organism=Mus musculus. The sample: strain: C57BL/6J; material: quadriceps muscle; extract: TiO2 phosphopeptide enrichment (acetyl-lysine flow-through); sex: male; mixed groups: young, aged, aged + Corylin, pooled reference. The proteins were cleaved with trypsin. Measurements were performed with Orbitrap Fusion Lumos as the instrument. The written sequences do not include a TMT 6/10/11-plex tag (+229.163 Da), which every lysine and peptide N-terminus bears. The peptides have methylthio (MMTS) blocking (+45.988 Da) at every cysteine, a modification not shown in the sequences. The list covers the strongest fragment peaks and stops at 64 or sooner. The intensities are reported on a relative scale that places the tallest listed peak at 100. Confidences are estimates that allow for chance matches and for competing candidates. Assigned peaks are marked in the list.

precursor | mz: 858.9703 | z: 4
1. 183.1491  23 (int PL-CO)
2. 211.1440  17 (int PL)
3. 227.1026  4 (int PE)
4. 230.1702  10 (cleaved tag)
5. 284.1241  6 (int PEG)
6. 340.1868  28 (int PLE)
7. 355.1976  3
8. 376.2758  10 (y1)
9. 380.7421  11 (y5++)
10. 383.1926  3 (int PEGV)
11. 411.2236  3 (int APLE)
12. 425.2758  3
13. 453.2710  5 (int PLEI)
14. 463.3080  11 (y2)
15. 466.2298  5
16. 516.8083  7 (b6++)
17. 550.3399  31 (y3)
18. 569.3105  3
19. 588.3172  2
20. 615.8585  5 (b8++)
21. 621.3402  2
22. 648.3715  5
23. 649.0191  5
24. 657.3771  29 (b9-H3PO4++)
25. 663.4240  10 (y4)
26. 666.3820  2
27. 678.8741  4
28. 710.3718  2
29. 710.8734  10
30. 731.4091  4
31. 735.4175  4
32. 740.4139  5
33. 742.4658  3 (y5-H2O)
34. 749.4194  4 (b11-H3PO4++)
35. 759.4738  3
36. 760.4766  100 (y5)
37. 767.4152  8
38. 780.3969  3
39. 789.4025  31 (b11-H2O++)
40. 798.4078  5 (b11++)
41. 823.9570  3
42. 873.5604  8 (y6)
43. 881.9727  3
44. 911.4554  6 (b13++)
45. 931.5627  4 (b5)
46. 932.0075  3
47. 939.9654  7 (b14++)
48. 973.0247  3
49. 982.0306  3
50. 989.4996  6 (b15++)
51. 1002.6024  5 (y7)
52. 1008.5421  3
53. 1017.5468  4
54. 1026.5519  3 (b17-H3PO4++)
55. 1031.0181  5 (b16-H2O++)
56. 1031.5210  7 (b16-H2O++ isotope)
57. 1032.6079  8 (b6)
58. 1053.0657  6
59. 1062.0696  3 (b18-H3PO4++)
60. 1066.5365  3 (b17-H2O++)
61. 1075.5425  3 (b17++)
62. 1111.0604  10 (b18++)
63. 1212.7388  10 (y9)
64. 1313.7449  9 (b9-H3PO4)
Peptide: AGSKETPTT(ph)PSPEGVTAAPLEIPISSK - 65% / AGSKETPTTPS(ph)PEGVTAAPLEIPISSK - 30%
Positional isomers that this scan does not fully resolve.